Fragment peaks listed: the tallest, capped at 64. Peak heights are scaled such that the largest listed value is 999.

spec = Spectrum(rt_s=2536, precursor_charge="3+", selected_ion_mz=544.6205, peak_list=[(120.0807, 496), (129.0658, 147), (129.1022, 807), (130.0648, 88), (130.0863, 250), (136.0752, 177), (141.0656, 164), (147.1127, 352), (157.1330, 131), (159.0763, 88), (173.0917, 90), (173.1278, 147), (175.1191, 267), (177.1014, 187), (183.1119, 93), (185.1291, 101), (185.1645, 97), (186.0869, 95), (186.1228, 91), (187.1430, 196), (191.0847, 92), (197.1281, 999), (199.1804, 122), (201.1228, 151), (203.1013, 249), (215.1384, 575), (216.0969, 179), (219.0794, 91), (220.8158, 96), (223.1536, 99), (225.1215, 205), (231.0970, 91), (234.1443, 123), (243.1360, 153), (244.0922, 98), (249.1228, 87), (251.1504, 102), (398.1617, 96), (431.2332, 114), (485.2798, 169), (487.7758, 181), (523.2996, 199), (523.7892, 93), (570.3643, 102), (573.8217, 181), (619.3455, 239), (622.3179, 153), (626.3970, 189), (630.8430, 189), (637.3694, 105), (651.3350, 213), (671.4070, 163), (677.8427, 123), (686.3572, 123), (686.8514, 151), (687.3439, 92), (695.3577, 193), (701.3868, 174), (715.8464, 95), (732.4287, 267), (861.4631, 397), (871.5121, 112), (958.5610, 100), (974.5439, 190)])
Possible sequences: {"ELENTALELSQKEK": "99%"}
Molecular formula: C69H118N18O27
Monoisotopic mass: 1630.8414 Da
Precursor error: -1.0 ppm
Explained intensity: 41%
Protein: Golgin subfamily A member 4 (GOLGA4, Q13439)
Residues: 984-997
Organism: Homo sapiens
Labelled peaks: y1-H2O (129.1022); a2 (215.1384); y7 (861.4631); y1 (147.1127); y6 (732.4287); y1-NH3 (130.0863); y5 (619.3455); b2-H2O (225.1215); y9^2 (523.2996); y12^2 (695.3577); y8 (974.5439); y11^2 (630.8430); y8^2 (487.7758); y10^2 (573.8217); y11-NH3^2 (622.3179); b2 (243.1360); y12-NH3^2 (686.8514); y12-H2O^2 (686.3572); y7^2 (431.2332)

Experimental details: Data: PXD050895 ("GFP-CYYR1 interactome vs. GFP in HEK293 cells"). The material is from Homo sapiens. Sample details: strain: HEK293; material: cell lysate; extract: GFP-Trap affinity pull-down. The digest was prepared with trypsin. Note that the data were acquired on Q Exactive HF-X with HCD fragmentation.